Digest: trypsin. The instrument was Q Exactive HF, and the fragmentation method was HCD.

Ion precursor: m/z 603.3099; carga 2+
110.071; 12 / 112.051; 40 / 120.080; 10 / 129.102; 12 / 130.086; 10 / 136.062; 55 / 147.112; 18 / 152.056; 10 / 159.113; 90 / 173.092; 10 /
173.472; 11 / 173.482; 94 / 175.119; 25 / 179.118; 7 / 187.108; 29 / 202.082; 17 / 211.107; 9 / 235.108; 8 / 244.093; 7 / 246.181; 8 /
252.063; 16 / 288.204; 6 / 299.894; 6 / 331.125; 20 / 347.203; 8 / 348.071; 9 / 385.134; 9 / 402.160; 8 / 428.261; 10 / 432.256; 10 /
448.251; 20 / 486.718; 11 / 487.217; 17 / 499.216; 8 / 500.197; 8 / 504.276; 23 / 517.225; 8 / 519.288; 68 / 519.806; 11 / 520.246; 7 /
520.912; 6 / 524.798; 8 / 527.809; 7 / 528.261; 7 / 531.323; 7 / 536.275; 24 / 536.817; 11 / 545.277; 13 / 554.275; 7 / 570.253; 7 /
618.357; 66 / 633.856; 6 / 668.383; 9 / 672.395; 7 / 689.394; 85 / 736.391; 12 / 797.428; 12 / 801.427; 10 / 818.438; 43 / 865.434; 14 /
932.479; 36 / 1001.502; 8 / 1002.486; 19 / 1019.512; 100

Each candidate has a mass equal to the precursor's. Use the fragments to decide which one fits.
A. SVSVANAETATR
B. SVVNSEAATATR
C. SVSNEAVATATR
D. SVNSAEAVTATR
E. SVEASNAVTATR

C

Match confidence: 0.99
Annotated peaks: a2 (159.113) | AT internal (173.092) | y1 (175.119) | b2 (187.108) | SN internal (202.082) | NE internal (244.093) | SNE internal (331.125) | y3 (347.203) | SNEA internal (402.160) | y4 (448.251) | b5-18 (499.216) | b5-17 (500.197) | b5 (517.225) | y5 (519.288) | b6-18 (570.253) | y6 (618.357) | y7 (689.394) | y8 (818.438) | y9 (932.479) | y10-18 (1001.502) | y10-17 (1002.486) | y10 (1019.512)